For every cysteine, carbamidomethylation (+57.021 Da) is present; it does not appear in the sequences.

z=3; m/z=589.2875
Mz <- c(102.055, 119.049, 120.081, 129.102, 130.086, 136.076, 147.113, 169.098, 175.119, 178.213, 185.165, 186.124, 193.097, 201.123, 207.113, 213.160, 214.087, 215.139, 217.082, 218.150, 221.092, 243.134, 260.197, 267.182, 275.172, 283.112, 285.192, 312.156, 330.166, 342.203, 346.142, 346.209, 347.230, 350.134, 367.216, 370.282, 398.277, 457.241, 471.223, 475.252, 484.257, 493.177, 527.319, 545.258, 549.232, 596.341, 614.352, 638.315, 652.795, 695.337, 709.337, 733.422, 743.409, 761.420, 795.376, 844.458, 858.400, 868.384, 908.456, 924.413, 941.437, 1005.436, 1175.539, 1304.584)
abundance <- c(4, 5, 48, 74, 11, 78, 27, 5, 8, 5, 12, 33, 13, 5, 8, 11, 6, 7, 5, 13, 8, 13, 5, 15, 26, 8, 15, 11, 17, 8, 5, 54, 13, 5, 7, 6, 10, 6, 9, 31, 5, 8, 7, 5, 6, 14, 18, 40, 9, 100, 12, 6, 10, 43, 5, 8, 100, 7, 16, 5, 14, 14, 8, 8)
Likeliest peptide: GKVLESFM(ox)YGYEAGAK
Estimated probability: 99%
Modified residues: oxidation on M8 | Calculated monoisotopic mass: 1764.8393 Da | Residues whose order the peaks leave open: G1-K2
Annotated peaks:
  147.113 y_1+
  218.150 y_2+
  275.172 y_3+
  346.209 y_4+
  475.252 y_5+
  638.315 y_6+
  695.337 y_7+
  858.400 y_8+
  1005.436 y_9+
  186.124 b_2+
  285.192 b_3+
  398.277 b_4+
  527.319 b_5+
  614.352 b_6+
  761.420 b_7+
  908.456 b_8+
  129.102 y_1-H2O+
  130.086 y_1-NH3+
  201.123 y_2-NH3+
  457.241 y_5-H2O+
  941.437 y_9-CH4SO+
  1175.539 y_11-CH4SO+
  1304.584 y_12-CH4SO+
  169.098 b_2-NH3+
  267.182 b_3-H2O+
  596.341 b_6-H2O+
  743.409 b_7-H2O+
  844.458 b_8-CH4SO+
  370.282 a_4+
  733.422 a_7+
  185.165 int. VL-CO
  193.097 int. YG-CO
  213.160 int. VL
  215.139 int. LE-CO
  217.082 int. ES
  221.092 int. YG
  243.134 int. LE
  312.156 int. LES-H2O
  330.166 int. LES
  342.203 int. VLE
  350.134 int. GYE
  102.055 immonium E
  120.081 immonium F
  136.076 immonium Y

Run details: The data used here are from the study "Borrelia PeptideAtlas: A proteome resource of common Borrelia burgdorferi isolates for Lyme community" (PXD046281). The sample analysed here came from Borreliella burgdorferi. Conditions of this sample: run type: fraction series; strain: B31-5A4; extract: total proteome, high pH reversed-phase fractionation; fraction: fraction 8.